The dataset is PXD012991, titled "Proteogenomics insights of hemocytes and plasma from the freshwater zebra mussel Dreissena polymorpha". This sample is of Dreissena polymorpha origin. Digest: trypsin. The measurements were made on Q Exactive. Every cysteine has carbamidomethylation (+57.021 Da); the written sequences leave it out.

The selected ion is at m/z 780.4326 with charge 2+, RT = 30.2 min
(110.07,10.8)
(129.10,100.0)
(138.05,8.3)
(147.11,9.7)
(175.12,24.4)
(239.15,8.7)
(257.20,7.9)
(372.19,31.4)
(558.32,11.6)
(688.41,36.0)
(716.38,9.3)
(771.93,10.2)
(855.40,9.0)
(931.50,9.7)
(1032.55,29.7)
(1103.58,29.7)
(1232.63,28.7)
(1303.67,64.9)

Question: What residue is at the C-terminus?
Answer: Residue: arginine (R).

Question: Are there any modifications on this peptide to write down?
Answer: The answer is no.

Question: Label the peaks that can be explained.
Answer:
| m/z | ion |
|---|---|
| 175.12 | y1+ |
| 688.41 | y6+ |
| 931.50 | y8+ |
| 1032.55 | y9+ |
| 1103.58 | y10+ |
| 1232.63 | y11+ |
| 1303.67 | y12+ |
| 716.38 | y13++ |
| 257.20 | b2+ |

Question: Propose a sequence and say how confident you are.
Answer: KKAEATNEPVFLGR - 0.99

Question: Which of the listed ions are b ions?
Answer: b2.

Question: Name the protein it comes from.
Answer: Obg-like ATPase 1 (DPMN_128752, A0A9D4H1F8), residues 5 to 18.